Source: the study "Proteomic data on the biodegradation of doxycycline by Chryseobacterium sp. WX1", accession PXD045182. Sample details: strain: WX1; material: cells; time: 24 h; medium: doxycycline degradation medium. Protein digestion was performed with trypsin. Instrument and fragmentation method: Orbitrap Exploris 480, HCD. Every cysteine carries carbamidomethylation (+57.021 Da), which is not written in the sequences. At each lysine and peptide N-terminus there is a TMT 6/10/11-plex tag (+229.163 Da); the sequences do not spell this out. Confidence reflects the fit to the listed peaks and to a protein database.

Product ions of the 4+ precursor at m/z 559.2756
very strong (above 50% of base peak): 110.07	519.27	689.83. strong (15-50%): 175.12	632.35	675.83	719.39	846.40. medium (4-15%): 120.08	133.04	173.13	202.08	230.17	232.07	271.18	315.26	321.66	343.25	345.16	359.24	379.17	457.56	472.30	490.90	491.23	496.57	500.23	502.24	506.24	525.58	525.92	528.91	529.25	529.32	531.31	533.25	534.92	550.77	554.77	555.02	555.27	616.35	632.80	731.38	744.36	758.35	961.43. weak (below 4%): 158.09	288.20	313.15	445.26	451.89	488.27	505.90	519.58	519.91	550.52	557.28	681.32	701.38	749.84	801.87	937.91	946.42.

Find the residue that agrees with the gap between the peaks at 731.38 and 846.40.
gap=115.02; residue=aspartate (D); residue mass=115.03

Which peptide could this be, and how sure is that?
IEGSDDDRFNHSLCALR
Chance of being right: 99%
Alternatives: none

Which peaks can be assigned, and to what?
175.12 (y1+), 288.20 (y2+), 359.24 (y3+), 519.27 (y4+), 632.35 (y5+), 719.39 (y6+), 946.42 (y16++), 343.25 (b1+), 472.30 (b2+), 529.32 (b3+), 616.35 (b4+), 731.38 (b5+), 846.40 (b6+), 961.43 (b7+), 632.80 (b9++), 689.83 (b10++), 758.35 (b11++), 505.90 (b11+++), 801.87 (b12++), 534.92 (b12+++), 158.09 (y1-NH3+), 271.18 (y2-NH3+), 502.24 (y4-NH3+), 701.38 (y6-H2O+), 550.77 (y9-NH3++), 937.91 (y16-NH3++), 681.32 (b10-NH3++), 749.84 (b11-NH3++), 315.26 (a1+), 554.77 (prec-H2O++++), 555.02 (prec-NH3++++), 232.07 (int. CA), 345.16 (int. LCA), 533.25 (int. DRFN), 110.07 (H immonium), 120.08 (F immonium), 133.04 (C(cam) immonium), 230.17 (whole tag), 506.24 (b11+++ isotope), 555.27 (prec-NH3++++ isotope)

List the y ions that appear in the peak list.
y1, y2, y3, y4, y5, y6 and y16.

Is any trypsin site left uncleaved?
The sequence shows 1: after R8.